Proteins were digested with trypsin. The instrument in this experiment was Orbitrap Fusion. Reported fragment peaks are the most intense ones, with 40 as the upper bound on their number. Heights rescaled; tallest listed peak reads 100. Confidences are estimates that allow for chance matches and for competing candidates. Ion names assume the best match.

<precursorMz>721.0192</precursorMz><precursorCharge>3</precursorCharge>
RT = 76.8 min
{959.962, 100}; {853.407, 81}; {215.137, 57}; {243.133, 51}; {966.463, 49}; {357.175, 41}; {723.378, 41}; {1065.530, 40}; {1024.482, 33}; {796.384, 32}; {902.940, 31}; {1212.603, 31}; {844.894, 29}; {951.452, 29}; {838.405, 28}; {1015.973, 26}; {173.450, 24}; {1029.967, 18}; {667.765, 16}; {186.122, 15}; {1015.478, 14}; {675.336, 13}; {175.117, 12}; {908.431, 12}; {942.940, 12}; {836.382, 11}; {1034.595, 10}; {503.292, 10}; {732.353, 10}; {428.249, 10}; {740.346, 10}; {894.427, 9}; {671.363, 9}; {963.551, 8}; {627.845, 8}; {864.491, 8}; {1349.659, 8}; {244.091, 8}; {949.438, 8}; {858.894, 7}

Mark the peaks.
{"y1": 175.117, "a2": 215.137, "b2": 243.133, "internal-EN": 244.091, "b3": 357.175, "y4": 503.292, "y11²⁺": 675.336, "y6": 723.378, "y12²⁺": 732.353, "y14²⁺": 796.384, "y7": 838.405, "y15-NH3²⁺": 844.894, "y15²⁺": 853.407, "y16-NH3²⁺": 894.427, "y16²⁺": 902.940, "b9": 949.438, "y17-NH3²⁺": 951.452, "y17²⁺": 959.962, "y8": 966.463, "y18-H2O²⁺": 1015.478, "y18-NH3²⁺": 1015.973, "y18²⁺": 1024.482, "y9": 1065.530, "y10": 1212.603, "y11": 1349.659}

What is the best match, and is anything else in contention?
IENVNGANHFVQDGYQTVR
Probability: 99%